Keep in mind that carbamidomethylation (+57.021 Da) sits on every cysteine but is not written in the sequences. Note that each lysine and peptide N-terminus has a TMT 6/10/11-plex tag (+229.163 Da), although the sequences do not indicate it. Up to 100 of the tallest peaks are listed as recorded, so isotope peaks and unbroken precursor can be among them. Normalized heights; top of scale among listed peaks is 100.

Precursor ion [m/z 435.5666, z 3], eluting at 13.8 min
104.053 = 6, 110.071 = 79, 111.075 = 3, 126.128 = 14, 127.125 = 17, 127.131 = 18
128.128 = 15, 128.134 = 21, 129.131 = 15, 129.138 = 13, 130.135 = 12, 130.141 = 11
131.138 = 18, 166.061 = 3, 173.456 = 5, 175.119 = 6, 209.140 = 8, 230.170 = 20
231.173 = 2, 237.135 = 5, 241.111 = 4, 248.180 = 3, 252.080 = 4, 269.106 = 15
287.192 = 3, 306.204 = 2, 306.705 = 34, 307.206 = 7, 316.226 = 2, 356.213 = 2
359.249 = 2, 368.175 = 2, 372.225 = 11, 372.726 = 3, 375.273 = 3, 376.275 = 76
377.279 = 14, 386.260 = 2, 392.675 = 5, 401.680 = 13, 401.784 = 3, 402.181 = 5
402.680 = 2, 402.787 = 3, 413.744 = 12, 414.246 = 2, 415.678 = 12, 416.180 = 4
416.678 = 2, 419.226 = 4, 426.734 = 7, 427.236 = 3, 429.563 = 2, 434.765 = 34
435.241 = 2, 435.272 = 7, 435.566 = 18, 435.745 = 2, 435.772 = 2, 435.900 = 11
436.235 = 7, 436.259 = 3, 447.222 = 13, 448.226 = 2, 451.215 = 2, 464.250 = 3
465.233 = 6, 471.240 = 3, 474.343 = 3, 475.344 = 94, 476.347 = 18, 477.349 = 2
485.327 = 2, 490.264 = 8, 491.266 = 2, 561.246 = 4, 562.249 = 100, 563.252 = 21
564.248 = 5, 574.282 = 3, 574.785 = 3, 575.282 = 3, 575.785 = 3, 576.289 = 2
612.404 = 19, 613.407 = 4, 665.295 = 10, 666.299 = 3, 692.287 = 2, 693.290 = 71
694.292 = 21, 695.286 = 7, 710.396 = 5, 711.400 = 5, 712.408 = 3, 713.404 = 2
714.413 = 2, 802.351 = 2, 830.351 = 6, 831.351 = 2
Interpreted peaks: 562.249 b3, 475.344 y2, 110.071 Imm-H, 376.275 y1, 693.290 b4, 306.705 y3(2+), 563.252 b3 13C, 694.292 b4 13C, 128.134 reporter ion, 230.170 tag ion, 612.404 y3, 476.347 y2 13C, 131.138 reporter ion, 435.566 prec(3+), 127.131 reporter ion, 127.125 reporter ion, 129.131 reporter ion, 128.128 reporter ion, 269.106 int MH, 126.128 reporter ion, 377.279 y1 13C, 129.138 reporter ion, 447.222 b2, 415.678 b5(2+), 130.135 reporter ion, 130.141 reporter ion, 435.900 prec(3+) 13C, 372.225 y4(2+), 665.295 a4, 209.140 int HV-CO, 307.206 y3(2+) 13C, 436.235 prec(3+) 13C2, 104.053 Imm-M, 830.351 b5, 237.135 int HV, 613.407 y3 13C, 416.180 b5(2+) 13C, 241.111 int MH-CO, 419.226 a2, 111.075 Imm-H 13C, 666.299 a4 13C, 372.726 y4(2+) 13C, 287.192 b1, 368.175 int MHV, 429.563 prec-H2O(3+), 231.173 tag ion 13C, 448.226 b2 13C, 831.351 b5 13C, 477.349 y2 13C2, 802.351 a5, 416.678 b5(2+) 13C2, 359.249 y1-NH3
Proposed sequence: GCDMHVK
Est. probability: 99%
Alternatives: none close
Mods: only the fixed ones
Formula: C49[13C]8H95N13[15N]2O15S2
Monoisotopic mass: 1303.6783 Da
Bond coverage: 6 of 6
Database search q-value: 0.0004
Source protein: Sperm acrosome-associated protein 5 (SPACA5, Q96QH8)
Location: 146-152
Measured neutral mass: 1303.678 Da
Order not fixed by the main ion series: none

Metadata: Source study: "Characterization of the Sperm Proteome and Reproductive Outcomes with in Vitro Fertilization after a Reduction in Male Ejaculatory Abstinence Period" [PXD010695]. Organism of origin: Homo sapiens. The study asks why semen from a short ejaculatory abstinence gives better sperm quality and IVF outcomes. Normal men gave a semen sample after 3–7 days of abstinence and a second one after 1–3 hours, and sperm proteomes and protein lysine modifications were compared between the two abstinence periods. Experimental condition: material: sperm from semen; clinical group: normal. The digest was prepared with trypsin. Instrument: Orbitrap Fusion, HCD.